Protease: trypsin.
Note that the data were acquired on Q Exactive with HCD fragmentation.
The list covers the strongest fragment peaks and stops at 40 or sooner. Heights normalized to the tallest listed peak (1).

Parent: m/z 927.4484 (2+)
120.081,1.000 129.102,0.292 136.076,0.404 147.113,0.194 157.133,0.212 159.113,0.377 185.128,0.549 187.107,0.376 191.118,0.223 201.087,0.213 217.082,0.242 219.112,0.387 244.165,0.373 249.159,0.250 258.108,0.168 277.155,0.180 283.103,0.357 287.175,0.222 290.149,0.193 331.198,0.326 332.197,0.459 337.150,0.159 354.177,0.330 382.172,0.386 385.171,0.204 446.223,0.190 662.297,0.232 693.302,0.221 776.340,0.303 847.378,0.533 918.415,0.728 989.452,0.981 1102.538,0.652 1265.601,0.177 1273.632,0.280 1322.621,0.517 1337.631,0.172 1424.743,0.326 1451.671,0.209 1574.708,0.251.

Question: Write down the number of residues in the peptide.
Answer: Number of residues: 18.

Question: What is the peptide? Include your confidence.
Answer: IAFAEGYLAAANSEDSPK (prob. 99%)

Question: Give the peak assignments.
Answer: 147.113 y1, 244.165 y2, 331.198 y3, 446.223 y4, 662.297 y6, 776.340 y7, 847.378 y8, 918.415 y9, 989.452 y10, 1102.538 y11, 1265.601 y12, 1322.621 y13, 1451.671 y14, 185.128 b2, 332.197 b3, 129.102 y1-H2O, 157.133 a2, 191.118 internal-AF-CO, 201.087 internal-AE, 217.082 internal-SE, 219.112 internal-AF, 249.159 internal-YL-CO, 258.108 internal-AEG, 277.155 internal-YL, 290.149 internal-AFA, 120.081 immonium F, 136.076 immonium Y